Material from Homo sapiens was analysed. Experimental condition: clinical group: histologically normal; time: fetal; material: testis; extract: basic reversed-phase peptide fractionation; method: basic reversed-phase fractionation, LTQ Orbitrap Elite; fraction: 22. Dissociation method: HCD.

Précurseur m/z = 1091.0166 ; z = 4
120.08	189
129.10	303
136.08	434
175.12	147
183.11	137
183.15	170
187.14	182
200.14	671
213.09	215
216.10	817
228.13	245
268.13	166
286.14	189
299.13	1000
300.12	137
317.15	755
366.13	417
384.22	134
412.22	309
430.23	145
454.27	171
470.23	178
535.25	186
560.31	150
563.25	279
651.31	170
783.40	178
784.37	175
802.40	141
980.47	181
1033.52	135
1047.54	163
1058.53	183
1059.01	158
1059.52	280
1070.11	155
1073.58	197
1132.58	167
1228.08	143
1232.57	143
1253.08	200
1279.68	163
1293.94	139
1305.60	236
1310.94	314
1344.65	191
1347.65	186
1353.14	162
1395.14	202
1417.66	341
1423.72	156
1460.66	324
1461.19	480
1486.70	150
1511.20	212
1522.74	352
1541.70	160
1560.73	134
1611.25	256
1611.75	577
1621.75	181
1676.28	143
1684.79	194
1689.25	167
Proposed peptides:
1. SQTLPTSNYFTTVSESLADDSSSRDSFKQSLESLSSGLC[Carbamidomethyl]K picked at isotope +1 - toss-up
2. SQTLPTSNYFTTVSESLADDSSSRDSFKQ[Deamidated]SLESLSSGLC[Carbamidomethyl]K - toss-up
Deamidation and a 13C precursor both add about 1 Da.
Source protein: Lysine-specific demethylase 3B (KDM3B, Q7LBC6)
Organism: Homo sapiens
Measured neutral mass: 4360.037 Da (M+1 peak)
Interpreted peaks, taking the likeliest candidate: {"imm(F)": 120.08, "y1-18": 129.10, "imm(Y)": 136.08, "b2": 216.10, "internal-PTS-18": 268.13, "internal-PTS": 286.14, "b3-18": 299.13, "b3-17": 300.12, "b3": 317.15, "b4-18": 412.22, "b4": 430.23, "internal-PTSNY": 563.25, "y6": 651.31, "y14-18^2": 783.40, "y9": 980.47, "y19^2": 1058.53, "y36^3": 1310.94, "y27^2": 1460.66, "y29^2": 1560.73, "y30^2": 1611.25, "y30^2 iso1": 1611.75, "y31-17^2": 1676.28, "y31^2": 1684.79}